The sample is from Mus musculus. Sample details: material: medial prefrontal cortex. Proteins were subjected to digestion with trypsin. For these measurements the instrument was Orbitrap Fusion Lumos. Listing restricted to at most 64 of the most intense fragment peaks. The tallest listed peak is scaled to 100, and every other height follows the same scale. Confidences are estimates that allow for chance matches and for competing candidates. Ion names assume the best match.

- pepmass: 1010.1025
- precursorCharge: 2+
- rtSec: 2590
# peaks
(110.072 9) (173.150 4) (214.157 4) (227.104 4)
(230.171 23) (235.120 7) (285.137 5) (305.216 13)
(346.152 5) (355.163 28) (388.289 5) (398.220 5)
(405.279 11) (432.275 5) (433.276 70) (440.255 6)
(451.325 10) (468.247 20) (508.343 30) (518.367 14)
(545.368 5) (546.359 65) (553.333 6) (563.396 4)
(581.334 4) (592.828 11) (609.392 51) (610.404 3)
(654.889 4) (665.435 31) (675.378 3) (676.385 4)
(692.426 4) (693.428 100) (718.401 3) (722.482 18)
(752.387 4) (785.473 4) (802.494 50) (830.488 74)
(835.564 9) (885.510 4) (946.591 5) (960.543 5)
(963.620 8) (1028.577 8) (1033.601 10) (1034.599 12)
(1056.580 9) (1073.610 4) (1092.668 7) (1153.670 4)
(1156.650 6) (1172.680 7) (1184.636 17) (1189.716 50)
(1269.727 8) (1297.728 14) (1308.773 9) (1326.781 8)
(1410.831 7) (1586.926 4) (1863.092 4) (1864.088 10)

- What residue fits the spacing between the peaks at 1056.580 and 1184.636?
  Observed difference: 128.056. Matching residue: glutamine (Q). Residue mass: 128.059.

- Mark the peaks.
  451.325 (y1); 508.343 (y2); 609.392 (y3); 722.482 (y4); 835.564 (y5); 963.620 (y6); 1092.668 (y7); 1189.716 (y8); 1326.781 (y9); 1586.926 (y11); 433.276 (b1); 546.359 (b2); 693.428 (b3); 830.488 (b4); 1056.580 (b6); 1184.636 (b7); 592.828 (b7^2+); 1297.728 (b8); 1410.831 (b9); 946.591 (y6-17); 1172.680 (y8-17); 1308.773 (y9-18); 654.889 (y9-18^2+); 405.279 (a1); 518.367 (a2); 665.435 (a3); 802.494 (a4); 1156.650 (a7); 1269.727 (a8); 227.104 (int. PE); 235.120 (int. HP); 285.137 (int. FH); 355.163 (int. PEQ); 398.220 (int. LFH); 468.247 (int. PEQL); 581.334 (int. PEQLI); 110.072 (imm(H)); 305.216 (tag ion)

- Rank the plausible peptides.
    [+304.2071]-QLFHPEQLITGK[+304.2071]: very strong

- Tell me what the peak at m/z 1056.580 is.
  m/z: 1056.580 | Ion: b6 | Description: the first 6 residues (QLFHPE), charge 1+

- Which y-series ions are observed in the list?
  y1, y2, y3, y4, y5, y6, y7, y8, y9 and y11.